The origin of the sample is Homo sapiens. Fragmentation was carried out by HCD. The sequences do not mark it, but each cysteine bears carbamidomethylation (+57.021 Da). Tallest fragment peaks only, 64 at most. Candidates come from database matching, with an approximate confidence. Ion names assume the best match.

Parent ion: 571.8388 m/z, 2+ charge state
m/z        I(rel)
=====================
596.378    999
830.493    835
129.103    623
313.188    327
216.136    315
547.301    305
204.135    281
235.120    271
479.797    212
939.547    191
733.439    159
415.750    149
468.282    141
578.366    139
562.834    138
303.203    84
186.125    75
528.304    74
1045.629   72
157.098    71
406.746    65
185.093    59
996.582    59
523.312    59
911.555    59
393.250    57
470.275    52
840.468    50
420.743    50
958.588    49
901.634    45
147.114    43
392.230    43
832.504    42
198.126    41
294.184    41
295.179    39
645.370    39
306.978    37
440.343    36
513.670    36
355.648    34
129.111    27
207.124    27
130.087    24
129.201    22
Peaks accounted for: y1 +K at 147.114; y2 +G at 204.135; y3 +V at 303.203; y6 +PPV at 596.378; y7 +H at 733.439; y8 +P at 830.493; y8²⁺ at 415.750; y9 +K at 958.588; y9²⁺ at 479.797; y10 +S at 1045.629; y10²⁺ at 523.312; b2 +PS at 185.093; b3 +K at 313.188; b5 +PH at 547.301; b8 +PPV at 840.468; b8²⁺ at 420.743; b9 +V at 939.547; b9²⁺ at 470.275; y1-H2O at 129.103; y1-NH3 at 130.087; y2-H2O at 186.125; b3-H2O at 295.179; b4-H2O at 392.230; a2 at 157.098; a9 at 911.555; parent-H2O²⁺ at 562.834; internal SK-H2O at 198.126; internal PH-CO at 207.124; internal SK at 216.136; internal PH at 235.120; internal PPV at 294.184; internal PPVV at 393.250
Sequence: PSKPHPPVVGK
ID confidence: secure
Competing matches: none close
Modifications: none
Calculated mass: 1141.6608 Da
Share of listed intensity explained: 88%
Protein: Fibronectin type 3 and ankyrin repeat domains protein 1 (FANK1, Q8TC84)
Taxon: Homo sapiens